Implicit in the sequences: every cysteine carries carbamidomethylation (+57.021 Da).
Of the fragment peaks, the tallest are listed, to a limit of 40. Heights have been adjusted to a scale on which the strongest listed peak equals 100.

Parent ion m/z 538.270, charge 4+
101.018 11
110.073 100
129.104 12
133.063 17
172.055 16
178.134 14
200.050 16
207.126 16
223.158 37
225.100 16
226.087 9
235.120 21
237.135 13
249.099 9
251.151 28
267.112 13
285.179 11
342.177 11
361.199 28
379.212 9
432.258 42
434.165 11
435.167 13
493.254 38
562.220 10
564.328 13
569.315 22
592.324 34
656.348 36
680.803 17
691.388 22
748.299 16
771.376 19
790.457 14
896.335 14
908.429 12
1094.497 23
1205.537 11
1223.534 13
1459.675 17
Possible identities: {"HIQNVVVHEGEHDSHGSIR": "very strong"}
Modified residues: none
Cleavages seen: 13 of 18
Organism: Arabidopsis thaliana
Order not shown by the fragments: H1-I2, G10-E11, G16-R19
Ion assignments: 110.07 imm. H, 223.16 a2, 225.10 int SH, 237.14 int VH, 249.10 int HE-18, 251.15 b2, 267.11 int HE, 342.18 int QNV, 361.20 b3-18, 379.21 b3, 432.26 y4, 493.25 b4, 564.33 a5, 569.32 y5, 592.32 b5, 656.35 y6, 680.80 y12^2, 691.39 b6, 771.38 y7, 790.46 b7, 908.43 y8, 1094.50 y10, 1205.54 y11-18, 1223.53 y11, 1459.68 y13

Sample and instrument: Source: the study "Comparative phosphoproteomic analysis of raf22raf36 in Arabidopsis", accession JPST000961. This sample is of Arabidopsis thaliana origin. Cleaved with trypsin. Instrument | TripleTOF 5600.